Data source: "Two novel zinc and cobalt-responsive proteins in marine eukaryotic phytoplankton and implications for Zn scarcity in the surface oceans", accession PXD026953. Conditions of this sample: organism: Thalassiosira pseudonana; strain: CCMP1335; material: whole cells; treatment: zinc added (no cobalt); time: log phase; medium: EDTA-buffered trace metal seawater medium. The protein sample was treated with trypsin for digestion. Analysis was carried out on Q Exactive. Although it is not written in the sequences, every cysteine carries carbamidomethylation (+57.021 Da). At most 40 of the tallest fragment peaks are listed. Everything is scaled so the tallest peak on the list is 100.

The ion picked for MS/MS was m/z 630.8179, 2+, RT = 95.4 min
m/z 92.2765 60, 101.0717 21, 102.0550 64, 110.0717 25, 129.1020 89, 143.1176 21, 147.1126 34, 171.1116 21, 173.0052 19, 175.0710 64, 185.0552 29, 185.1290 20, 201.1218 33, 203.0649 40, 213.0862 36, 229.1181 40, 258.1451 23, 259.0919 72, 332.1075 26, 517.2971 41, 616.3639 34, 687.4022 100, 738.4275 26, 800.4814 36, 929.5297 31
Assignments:
687.4022  y6
129.1020  y1-H2O
259.0919  int EE
102.0550  immonium E
175.0710  a2
517.2971  y4
203.0649  b2
800.4814  y7
616.3639  y5
147.1126  y1
929.5297  y8
185.0552  b2-H2O
332.1075  b3
258.1451  y2-H2O
171.1116  int AV
143.1176  int AV-CO
101.0717  immonium Q
185.1290  int LA
Sequence: DSEELAVQLEK
Estimated confidence: 99%
Other candidates: none close
Formula: C53H89N13O22; Calculated mass: 1259.6245 Da; Precursor mass error: -2.6 ppm; Share of listed intensity explained: 76%; Cleavages seen: 7 of 10; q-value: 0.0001; Protein: DJ-1/PfpI domain-containing protein (THAPS_6979, B5YN08); Neutral mass: 1259.621 Da; Order taken from the database: D1-S2, Q8-E10